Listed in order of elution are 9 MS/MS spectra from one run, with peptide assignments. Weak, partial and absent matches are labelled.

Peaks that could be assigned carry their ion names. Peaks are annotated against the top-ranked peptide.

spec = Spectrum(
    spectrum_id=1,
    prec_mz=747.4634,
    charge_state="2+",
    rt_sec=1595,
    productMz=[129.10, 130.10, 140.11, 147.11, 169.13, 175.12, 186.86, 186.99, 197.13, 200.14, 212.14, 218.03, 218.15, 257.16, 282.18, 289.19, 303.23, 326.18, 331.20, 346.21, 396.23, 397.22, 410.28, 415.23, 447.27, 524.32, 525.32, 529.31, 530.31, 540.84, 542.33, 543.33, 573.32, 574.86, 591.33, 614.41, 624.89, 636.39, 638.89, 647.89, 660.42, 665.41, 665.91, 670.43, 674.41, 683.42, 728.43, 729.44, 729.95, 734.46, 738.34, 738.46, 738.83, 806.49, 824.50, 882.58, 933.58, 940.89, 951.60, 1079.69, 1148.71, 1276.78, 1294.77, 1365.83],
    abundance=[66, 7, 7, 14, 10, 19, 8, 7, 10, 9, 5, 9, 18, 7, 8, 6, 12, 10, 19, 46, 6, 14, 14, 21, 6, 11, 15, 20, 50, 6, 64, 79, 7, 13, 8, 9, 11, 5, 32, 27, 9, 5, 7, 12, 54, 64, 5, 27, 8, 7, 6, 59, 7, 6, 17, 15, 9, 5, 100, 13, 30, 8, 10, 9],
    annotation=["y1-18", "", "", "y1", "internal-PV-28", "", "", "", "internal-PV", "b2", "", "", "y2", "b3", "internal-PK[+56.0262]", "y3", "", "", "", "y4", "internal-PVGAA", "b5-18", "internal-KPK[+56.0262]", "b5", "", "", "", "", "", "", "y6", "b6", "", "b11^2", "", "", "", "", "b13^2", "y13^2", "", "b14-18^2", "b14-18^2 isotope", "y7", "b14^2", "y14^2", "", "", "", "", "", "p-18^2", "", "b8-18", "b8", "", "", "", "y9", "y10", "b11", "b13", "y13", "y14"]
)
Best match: KAGGTKPK[+56.0262]KPVGAAK
Confidence in the match: 90%
Mods: propionylation on K8 | Formula: C67H120N20O18 | Theoretical neutral mass: 1492.9089 Da | Precursor error: +2.2 ppm | Matched intensity: 71% | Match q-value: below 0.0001 | Protein match: Histone H1.2 (H1-2, P16403) | Residues: 122-136 | Stretches of unproven order: G4-T5, P7-K8, P10-V11

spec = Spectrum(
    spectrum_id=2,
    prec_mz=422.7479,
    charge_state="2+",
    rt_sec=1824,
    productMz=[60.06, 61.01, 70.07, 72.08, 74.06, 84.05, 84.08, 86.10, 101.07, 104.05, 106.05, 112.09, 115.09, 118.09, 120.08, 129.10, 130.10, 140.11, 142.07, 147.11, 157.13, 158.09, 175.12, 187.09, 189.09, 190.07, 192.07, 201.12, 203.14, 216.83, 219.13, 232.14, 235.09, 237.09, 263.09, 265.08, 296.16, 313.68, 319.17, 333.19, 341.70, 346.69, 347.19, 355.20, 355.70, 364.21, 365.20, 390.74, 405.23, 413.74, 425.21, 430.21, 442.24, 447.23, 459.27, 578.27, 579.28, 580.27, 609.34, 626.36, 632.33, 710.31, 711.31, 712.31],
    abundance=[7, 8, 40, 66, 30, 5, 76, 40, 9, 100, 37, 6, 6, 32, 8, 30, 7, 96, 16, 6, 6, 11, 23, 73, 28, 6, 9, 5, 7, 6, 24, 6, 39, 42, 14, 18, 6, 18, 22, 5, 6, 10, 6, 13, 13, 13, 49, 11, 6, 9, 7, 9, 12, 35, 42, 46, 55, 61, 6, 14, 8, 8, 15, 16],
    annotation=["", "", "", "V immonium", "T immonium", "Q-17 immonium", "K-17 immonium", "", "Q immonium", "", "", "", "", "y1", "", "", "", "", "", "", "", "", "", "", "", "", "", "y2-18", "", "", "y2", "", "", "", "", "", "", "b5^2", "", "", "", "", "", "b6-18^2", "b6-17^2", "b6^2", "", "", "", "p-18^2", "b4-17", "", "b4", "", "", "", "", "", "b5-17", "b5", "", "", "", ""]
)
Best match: KGQQK[+56.0262]TV
Confidence in the match: 30%

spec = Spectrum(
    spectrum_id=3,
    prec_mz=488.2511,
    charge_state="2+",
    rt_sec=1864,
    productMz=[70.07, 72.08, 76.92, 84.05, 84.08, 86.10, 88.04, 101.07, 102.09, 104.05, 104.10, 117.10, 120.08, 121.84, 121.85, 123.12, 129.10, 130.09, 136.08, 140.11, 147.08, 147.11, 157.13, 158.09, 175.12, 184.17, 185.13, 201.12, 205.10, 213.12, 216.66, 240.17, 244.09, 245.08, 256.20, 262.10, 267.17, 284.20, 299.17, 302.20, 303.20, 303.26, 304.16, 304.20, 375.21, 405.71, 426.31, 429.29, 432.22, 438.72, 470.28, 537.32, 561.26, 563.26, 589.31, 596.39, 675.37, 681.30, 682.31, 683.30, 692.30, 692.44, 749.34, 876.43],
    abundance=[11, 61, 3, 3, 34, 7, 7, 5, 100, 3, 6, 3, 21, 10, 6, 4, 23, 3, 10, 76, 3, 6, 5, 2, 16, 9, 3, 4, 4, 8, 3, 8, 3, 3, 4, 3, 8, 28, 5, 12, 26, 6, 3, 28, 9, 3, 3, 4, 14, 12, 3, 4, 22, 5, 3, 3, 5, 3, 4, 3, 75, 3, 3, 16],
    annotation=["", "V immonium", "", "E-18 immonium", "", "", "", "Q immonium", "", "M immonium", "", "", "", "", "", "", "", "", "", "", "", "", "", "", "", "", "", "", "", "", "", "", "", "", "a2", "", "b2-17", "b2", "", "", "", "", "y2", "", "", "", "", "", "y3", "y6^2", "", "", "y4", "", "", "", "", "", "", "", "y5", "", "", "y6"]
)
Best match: VK[+56.0262]MEQRE
Confidence in the match: 90%
Mods: propionylation on K2 | Formula: C40H70N12O14S | Theoretical neutral mass: 974.4855 Da | Precursor error: +2.2 ppm | Matched intensity: 32% | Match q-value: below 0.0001 | Protein match: DnaJ homolog subfamily C member 8 (DNAJC8, O75937) | Residues: 247-253 | Stretches of unproven order: R6-E7

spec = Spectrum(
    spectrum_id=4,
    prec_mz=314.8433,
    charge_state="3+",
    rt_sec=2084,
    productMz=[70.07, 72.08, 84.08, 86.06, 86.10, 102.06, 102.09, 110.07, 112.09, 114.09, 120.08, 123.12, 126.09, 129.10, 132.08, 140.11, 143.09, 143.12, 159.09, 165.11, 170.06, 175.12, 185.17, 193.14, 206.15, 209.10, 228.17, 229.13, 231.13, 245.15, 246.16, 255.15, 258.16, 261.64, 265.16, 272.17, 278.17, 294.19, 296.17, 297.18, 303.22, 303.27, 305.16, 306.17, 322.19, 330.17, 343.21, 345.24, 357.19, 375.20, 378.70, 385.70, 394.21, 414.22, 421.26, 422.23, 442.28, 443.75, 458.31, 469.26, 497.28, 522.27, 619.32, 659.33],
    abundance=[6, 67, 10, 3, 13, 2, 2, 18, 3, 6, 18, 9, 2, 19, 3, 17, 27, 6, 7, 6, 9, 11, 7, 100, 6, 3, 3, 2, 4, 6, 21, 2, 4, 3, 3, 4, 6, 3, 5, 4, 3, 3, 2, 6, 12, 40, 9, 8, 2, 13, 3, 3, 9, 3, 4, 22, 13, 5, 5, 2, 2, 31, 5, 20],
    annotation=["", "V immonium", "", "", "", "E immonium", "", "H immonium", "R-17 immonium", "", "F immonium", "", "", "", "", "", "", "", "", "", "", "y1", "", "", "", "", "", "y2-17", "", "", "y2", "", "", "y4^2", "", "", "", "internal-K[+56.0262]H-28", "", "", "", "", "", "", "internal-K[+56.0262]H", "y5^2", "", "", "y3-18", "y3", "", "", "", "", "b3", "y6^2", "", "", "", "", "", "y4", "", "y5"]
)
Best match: VK[+56.0262]HFEAR
Confidence in the match: 90%
Mods: propionylation on K2 | Formula: C43H67N13O11 | Theoretical neutral mass: 941.5083 Da | Precursor error: -0.2 ppm | Matched intensity: 43% | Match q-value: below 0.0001 | Protein match: Delta(24)-sterol reductase (DHCR24, Q15392) | Residues: 445-451 | Stretches of unproven order: none

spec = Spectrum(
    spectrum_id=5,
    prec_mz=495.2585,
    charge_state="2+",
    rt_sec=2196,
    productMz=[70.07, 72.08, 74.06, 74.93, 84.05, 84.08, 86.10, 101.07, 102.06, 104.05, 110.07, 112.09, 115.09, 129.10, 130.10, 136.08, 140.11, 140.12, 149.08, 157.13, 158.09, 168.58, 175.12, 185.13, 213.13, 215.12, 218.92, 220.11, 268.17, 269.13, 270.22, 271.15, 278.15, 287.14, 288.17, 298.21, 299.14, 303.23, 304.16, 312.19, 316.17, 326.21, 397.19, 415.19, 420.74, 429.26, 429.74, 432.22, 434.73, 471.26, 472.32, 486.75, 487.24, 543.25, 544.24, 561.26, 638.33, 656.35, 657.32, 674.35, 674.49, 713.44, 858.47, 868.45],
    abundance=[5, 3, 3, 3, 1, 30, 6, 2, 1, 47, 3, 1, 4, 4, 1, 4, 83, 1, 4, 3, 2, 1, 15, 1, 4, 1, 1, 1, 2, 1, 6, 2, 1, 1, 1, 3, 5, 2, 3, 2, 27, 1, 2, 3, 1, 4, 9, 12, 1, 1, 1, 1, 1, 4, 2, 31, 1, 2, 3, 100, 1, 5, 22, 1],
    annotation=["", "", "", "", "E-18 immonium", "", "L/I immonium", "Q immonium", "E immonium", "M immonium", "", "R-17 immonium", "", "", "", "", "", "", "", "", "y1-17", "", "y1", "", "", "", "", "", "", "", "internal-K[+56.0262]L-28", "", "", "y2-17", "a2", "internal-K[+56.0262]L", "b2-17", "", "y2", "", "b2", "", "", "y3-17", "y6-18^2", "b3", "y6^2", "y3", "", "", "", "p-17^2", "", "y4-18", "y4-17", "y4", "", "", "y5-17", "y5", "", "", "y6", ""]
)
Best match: MK[+56.0262]LEQER
Confidence in the match: 90%
Mods: propionylation on K2 | Formula: C41H72N12O14S | Theoretical neutral mass: 988.5012 Da | Precursor error: +1.3 ppm | Matched intensity: 62% | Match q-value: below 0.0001 | Protein match: Arginine and glutamate-rich protein 1 (ARGLU1, Q9NWB6) | Residues: 238-244 | Stretches of unproven order: none

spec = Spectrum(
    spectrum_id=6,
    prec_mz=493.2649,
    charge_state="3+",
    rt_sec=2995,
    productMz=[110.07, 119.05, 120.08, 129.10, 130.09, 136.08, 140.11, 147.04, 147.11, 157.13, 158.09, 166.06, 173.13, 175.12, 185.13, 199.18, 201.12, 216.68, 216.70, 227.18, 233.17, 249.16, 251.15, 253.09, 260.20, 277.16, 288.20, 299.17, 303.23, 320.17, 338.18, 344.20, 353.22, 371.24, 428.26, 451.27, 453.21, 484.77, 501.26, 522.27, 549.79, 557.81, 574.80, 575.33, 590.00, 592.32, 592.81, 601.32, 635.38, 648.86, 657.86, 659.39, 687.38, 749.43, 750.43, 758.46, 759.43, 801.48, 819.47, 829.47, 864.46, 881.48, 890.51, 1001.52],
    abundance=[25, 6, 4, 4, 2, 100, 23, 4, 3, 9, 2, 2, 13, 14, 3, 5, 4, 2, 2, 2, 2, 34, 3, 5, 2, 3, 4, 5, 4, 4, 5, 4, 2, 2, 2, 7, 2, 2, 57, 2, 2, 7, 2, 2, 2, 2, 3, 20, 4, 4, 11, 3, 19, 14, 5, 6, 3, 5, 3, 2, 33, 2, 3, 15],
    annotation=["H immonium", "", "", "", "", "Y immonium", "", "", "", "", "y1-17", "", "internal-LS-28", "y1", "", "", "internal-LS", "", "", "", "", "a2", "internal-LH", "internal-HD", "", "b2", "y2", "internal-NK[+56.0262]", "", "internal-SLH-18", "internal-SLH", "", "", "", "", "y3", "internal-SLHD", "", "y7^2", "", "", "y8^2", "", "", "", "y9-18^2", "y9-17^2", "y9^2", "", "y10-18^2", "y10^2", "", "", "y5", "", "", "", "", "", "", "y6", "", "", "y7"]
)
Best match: YLSLHDNK[+56.0262]YIR
Confidence in the match: 90%
Mods: propionylation on K8 | Formula: C68H104N18O19 | Theoretical neutral mass: 1476.7725 Da | Precursor error: +0.2 ppm | Matched intensity: 72% | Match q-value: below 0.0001 | Protein match: WD repeat-containing protein 82 (WDR82, Q6UXN9) | Residues: 91-101 | Stretches of unproven order: N7-K8

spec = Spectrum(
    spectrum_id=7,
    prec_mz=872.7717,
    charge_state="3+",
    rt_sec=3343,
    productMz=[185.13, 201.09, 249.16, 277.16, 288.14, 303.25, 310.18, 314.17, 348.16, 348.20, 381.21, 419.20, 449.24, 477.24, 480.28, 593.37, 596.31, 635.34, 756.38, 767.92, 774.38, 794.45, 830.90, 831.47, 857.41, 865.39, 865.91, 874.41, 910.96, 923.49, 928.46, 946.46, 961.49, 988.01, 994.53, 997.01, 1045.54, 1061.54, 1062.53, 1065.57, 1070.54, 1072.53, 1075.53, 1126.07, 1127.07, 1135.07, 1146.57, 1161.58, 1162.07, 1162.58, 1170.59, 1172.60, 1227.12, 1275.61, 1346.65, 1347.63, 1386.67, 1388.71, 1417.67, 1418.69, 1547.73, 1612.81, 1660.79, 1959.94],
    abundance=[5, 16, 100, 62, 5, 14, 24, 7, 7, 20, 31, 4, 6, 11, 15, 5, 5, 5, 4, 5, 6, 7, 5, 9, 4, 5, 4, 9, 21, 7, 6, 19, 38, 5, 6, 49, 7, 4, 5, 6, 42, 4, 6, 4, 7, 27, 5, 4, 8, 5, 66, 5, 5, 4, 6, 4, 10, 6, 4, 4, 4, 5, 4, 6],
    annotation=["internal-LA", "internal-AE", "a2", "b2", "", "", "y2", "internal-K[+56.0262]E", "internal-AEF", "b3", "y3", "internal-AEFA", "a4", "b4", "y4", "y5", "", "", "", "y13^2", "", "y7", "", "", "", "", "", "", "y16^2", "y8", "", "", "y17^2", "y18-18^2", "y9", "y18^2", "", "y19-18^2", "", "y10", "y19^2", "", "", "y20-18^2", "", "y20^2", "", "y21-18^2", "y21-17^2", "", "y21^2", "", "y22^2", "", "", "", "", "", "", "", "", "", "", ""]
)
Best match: YLAEFATGNDRK[+56.0262]EAAENSLVAYK
Confidence in the match: 90%
Mods: propionylation on K12 | Formula: C116H178N30O39 | Theoretical neutral mass: 2615.2867 Da | Precursor error: +2.5 ppm | Matched intensity: 75% | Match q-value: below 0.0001 | Protein match: 14-3-3 protein epsilon (YWHAE, P62258) | Residues: 131-153 | Stretches of unproven order: G8-D10, R11-E13, N17-S18, Y22-K23

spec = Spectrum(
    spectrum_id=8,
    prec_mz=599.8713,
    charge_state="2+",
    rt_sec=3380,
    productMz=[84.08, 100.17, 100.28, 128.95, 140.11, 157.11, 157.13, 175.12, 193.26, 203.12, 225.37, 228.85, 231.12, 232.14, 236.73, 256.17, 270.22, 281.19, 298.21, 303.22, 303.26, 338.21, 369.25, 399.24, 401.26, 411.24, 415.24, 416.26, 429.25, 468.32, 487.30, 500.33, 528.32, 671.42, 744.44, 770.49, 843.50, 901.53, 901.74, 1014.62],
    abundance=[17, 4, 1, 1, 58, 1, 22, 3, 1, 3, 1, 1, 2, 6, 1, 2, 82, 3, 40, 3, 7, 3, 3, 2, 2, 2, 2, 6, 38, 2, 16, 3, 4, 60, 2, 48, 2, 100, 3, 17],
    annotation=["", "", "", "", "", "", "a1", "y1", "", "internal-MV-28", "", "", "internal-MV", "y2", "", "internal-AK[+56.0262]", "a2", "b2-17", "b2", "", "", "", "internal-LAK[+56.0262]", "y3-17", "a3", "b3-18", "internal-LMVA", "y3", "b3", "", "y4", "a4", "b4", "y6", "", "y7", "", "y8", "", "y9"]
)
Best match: K[+56.0262]LMVALAK[+56.0262]GR
Confidence in the match: 85%
Mods: propionylation on K1 and propionylation on K8 | Formula: C54H99N15O13S | Theoretical neutral mass: 1197.7267 Da | Precursor error: +1.1 ppm | Matched intensity: 81% | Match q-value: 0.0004 | Stretches of unproven order: A5-L6

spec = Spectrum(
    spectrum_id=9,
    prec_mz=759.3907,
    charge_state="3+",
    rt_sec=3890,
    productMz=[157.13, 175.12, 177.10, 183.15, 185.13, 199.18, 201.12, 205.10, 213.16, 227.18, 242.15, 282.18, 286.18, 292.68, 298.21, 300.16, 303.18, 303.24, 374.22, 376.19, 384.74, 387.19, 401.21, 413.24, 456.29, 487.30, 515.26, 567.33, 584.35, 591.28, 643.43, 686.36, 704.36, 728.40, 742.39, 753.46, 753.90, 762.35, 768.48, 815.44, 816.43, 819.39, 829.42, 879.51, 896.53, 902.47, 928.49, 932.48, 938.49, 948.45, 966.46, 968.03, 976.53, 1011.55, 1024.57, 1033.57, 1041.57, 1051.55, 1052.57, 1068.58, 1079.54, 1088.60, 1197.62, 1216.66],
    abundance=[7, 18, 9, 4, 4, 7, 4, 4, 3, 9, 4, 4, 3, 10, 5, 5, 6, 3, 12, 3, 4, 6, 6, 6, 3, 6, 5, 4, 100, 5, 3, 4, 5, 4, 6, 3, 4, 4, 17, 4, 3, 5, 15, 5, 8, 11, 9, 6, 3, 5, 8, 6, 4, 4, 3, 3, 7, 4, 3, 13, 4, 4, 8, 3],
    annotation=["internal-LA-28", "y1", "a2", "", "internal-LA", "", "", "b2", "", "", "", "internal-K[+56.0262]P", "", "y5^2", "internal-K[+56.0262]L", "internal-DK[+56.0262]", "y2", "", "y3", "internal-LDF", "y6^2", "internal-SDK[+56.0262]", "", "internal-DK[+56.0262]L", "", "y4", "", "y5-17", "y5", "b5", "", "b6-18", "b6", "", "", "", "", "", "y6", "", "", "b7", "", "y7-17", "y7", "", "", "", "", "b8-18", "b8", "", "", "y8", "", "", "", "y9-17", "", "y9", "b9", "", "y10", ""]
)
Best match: GFSDK[+56.0262]LDFLEGDQK[+56.0262]PLAQR
Confidence in the match: 90%
Mods: propionylation on K5 and propionylation on K14 | Formula: C102H158N26O33 | Theoretical neutral mass: 2275.1485 Da | Precursor error: +0.8 ppm | Matched intensity: 65% | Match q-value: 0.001 | Protein match: Probable rRNA-processing protein EBP2 (EBNA1BP2, Q99848) | Residues: 205-223 | Stretches of unproven order: G1-F2, S3-K5

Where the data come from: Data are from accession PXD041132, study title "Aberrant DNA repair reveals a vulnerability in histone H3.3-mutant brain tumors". Biological source: Homo sapiens. The study asks how pediatric glioma histone H3.3 mutations (K27M, G34R, G34V) affect histone modifications alongside aberrant DNA repair. U2OS cells expressing SNAP-tagged wild-type or mutant H3.3 were extracted, and histone bands were profiled for post-translational modifications by label-free LC-MS/MS, with solvent blanks included. Recorded for this sample: strain: U2OS; material: cells (histone gel bands from total extract). Protease for the digest: trypsin. Mass spectrometer: Q Exactive HF. Fragmentation method: HCD.